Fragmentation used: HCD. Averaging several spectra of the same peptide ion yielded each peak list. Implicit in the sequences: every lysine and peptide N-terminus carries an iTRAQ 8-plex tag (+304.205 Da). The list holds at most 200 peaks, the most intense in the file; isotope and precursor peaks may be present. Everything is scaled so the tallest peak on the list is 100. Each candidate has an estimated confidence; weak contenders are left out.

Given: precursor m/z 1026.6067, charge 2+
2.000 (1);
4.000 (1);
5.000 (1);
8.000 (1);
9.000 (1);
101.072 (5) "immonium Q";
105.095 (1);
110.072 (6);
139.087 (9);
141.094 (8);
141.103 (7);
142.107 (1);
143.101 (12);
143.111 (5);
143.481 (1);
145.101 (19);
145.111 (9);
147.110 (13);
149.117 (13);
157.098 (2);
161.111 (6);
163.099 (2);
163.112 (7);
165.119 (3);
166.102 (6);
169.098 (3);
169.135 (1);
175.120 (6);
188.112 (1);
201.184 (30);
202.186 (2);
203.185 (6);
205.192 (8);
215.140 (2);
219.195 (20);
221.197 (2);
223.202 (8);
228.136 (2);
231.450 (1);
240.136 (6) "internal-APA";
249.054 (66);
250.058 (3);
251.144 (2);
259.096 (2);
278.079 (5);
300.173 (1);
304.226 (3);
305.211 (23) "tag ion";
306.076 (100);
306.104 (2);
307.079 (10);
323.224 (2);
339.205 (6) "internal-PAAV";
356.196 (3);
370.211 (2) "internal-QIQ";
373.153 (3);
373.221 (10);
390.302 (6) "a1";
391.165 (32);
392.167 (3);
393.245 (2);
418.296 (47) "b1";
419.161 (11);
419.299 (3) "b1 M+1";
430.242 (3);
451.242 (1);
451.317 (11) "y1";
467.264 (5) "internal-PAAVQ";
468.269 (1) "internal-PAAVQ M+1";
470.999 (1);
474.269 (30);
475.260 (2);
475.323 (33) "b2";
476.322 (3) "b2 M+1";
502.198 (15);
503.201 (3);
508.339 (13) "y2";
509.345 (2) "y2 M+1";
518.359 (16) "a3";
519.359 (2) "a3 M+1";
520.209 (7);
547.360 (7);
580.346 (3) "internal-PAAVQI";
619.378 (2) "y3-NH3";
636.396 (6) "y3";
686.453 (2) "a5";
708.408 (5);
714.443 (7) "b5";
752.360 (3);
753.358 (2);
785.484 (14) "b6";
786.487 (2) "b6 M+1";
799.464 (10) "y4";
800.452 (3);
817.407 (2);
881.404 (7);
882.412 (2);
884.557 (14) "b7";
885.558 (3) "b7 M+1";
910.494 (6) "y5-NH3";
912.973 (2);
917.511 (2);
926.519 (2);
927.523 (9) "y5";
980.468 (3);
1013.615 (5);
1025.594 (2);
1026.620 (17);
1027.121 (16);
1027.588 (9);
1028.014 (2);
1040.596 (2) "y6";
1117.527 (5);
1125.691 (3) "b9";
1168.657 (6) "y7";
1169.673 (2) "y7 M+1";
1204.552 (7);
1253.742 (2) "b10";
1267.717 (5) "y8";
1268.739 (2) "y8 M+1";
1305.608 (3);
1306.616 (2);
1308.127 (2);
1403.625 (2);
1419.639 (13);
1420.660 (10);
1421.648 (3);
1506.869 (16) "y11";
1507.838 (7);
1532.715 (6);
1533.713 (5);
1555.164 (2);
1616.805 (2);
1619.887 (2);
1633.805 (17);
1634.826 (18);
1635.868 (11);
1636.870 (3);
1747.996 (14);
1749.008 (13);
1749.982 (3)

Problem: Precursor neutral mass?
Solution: It comes to 2051.199 Da, via (m/z − 1.00728) × 2.

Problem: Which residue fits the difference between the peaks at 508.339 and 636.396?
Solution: The spacing of 128.057 matches glutamine (Q), whose residue mass is 128.059.

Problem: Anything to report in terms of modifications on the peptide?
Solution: Nope.

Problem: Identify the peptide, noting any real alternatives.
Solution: IGAPAAVQIQYQGK, 99%

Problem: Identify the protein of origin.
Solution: Cytoskeleton protein RodZ (rodZ, P27434), residues 298 to 311.

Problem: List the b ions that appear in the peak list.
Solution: b1, b2, b5, b6, b7, b9 and b10.

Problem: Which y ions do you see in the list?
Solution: y1, y2, y3, y4, y5, y6, y7, y8 and y11.

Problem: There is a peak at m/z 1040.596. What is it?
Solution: The peak at m/z 1040.596 is y6: the last 6 residues (IQYQGK), charge 1+.